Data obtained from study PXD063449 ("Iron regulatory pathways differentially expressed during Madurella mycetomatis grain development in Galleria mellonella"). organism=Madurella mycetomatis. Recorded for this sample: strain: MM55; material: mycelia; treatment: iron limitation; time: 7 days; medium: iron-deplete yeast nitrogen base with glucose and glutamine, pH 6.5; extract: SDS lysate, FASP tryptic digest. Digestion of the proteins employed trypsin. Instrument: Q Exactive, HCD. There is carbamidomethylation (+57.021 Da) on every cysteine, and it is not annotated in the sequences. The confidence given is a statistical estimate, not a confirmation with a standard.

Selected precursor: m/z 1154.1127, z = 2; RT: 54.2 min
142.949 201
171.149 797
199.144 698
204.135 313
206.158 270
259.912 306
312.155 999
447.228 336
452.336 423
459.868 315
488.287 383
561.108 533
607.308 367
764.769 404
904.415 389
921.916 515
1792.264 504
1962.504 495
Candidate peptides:
  VVLPVDYITADKFDKDANVGK, 60%
  another sequence or form, 40%
Precursor neutral mass: 2306.211 Da
Assigned peaks:
312.155	PVD internal
171.149	a2
199.144	b2
488.287	y5
204.135	y2